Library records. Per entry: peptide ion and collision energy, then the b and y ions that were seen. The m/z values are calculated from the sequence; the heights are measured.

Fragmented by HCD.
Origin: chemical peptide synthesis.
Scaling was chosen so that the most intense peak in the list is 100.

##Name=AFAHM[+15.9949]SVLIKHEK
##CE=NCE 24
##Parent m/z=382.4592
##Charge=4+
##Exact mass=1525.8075
Mass	intensity (%)	assignment
767.477	14	y6
654.858	8	y11 2+
654.393	25	y5
619.340	14	y10 2+
550.810	27	y9 2+
541.309	23	y4
485.931	98	y12 3+
436.908	100	y11 3+
413.229	38	y10 3+
384.242	19	y6 2+
327.700	11	y5 2+
271.158	5	y4 2+
219.113	23	b2
207.111	15	y3 2+
181.108	6	y4 3+
147.113	22	y1

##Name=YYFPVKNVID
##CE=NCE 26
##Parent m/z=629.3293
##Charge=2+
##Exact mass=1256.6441
Mass	intensity (%)	assignment
1124.614	3	b9
1094.588	5	y9
1011.530	72	b8
931.525	60	y8
912.461	21	b7
784.456	100	y7
687.404	6	y6
670.324	3	b5
588.335	10	y5
571.255	1	b4
562.811	1	b9 2+
506.269	8	b8 2+
474.202	16	b3
466.266	24	y8 2+
460.240	1	y4
456.734	4	b7 2+
392.732	14	y7 2+
327.134	98	b2
247.129	19	y2
134.045	7	y1

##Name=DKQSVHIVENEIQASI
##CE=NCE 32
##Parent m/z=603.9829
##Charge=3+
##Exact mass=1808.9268
Mass	intensity (%)	assignment
1392.712	2	b12
1279.628	6	b11
1150.585	2	b10
1036.542	5	b9
907.500	6	b8
839.923	1	b15 2+
808.431	7	b7
796.407	4	b14 2+
774.399	1	y7
760.889	11	b13 2+
696.859	23	b12 2+
695.347	7	b6
660.356	1	y6
640.318	100	b11 2+
626.830	7	y11 2+
575.796	17	b10 2+
558.288	4	b5
518.775	5	b9 2+
459.220	1	b4
454.253	3	b8 2+
418.230	3	y4
404.719	3	b7 2+
372.188	2	b3
348.177	3	b6 2+
290.171	6	y3
244.129	3	b2
219.134	46	y2
132.102	23	y1
110.071	3	immonium H

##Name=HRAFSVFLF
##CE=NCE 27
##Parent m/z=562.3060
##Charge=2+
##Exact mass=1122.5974
Mass	intensity (%)	assignment
958.526	19	b8
845.442	87	b7
698.373	23	b6
479.767	21	b8 2+
423.224	49	b7 2+
279.170	41	y2
166.086	100	y1

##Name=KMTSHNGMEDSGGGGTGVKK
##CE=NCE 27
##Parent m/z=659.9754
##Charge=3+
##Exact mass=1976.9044
Mass	intensity (%)	assignment
962.490	30	y11
925.412	100	y19 2+
916.407	17	b19 2+
859.892	55	y18 2+
847.463	32	y10
760.431	40	y9
703.410	20	y8
697.322	17	y15 2+
609.748	43	b11 2+
566.232	47	b10 2+
508.718	37	b9 2+
444.197	17	b8 2+
424.235	27	y10 2+
147.113	12	y1

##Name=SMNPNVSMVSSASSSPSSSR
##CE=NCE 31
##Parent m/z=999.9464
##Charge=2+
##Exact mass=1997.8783
Mass	intensity (%)	assignment
1666.770	12	y17
1455.674	15	y15
1356.606	100	y14
1269.574	33	y13
1138.533	53	y12
1039.465	97	y11
960.428	4	b9
952.433	30	y10
865.401	17	y9
833.889	33	y17 2+
794.364	28	y8
707.332	12	y7
643.287	19	b6
620.300	11	y6
544.218	3	b5
533.268	27	y5
333.123	9	b3
219.080	11	b2
175.119	3	y1

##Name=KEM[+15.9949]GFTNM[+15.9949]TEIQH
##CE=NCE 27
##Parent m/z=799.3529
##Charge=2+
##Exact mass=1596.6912
Mass	intensity (%)	assignment
1442.629	12	b12
1340.561	5	y11
1201.486	12	b10
1193.526	9	y10
989.436	8	y8
888.388	7	y7
824.361	6	b7
774.345	5	y6
710.318	6	b6
670.784	5	y11 2+
657.789	4	b11 2+
627.310	7	y5
609.270	8	b5
601.247	6	b10 2+
526.262	5	y4
405.180	7	b3
397.219	15	y3
284.135	21	y2
258.145	3	b2
156.077	100	y1

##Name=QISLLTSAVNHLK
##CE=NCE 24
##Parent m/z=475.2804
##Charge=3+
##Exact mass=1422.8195
Mass	intensity (%)	assignment
982.568	11	y9
869.484	43	y8
814.467	1	b8
768.436	74	y7
743.430	1	b7
681.404	42	y6
656.398	1	b6
648.388	6	y12 2+
610.367	44	y5
591.846	93	y11 2+
555.350	7	b5
548.330	22	y10 2+
511.299	31	y4
491.788	100	y9 2+
442.266	9	b4
435.246	72	y8 2+
384.722	41	y7 2+
341.206	16	y6 2+
329.182	3	b3
305.687	8	y5 2+
260.197	10	y2
256.153	1	y4 2+
242.150	12	b2
147.113	13	y1